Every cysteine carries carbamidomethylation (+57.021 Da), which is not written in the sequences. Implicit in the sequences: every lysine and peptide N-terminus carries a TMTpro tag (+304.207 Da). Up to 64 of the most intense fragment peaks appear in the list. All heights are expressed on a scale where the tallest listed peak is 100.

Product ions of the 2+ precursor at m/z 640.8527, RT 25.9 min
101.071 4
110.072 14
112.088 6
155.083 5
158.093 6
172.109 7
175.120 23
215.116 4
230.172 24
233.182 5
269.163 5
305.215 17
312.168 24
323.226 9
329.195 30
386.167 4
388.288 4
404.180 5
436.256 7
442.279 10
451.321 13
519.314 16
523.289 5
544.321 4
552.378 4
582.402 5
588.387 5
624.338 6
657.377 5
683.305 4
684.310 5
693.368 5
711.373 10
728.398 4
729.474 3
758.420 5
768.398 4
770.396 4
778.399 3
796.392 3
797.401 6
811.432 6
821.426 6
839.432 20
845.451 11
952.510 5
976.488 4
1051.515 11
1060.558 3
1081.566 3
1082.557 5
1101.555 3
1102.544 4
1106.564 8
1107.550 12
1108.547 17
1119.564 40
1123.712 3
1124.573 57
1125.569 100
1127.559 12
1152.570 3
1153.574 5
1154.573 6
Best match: MSTSQIPGR
Confidence: high
Theoretical neutral mass: 1279.6879 Da
Error: +2.3 ppm
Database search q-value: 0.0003
Fragment matches: [(101.071, "imm(Q)"), (112.088, "imm(R-NH3)"), (158.093, "y1-NH3"), (175.120, "y1"), (215.116, "y2-NH3"), (305.215, "whole tag"), (312.168, "y3-NH3"), (329.195, "y3"), (404.180, "internal STSQ"), (436.256, "b1"), (442.279, "y4"), (523.289, "b2"), (624.338, "b3"), (657.377, "y6"), (711.373, "b4"), (758.420, "y7"), (811.432, "a5"), (821.426, "b5-H2O"), (839.432, "b5"), (845.451, "y8"), (952.510, "b6")]

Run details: The biological material was derived from Mus musculus. Experimental condition: material: medial prefrontal cortex. The peptides result from digestion with trypsin. The experiment used Orbitrap Fusion Lumos as its mass spectrometer.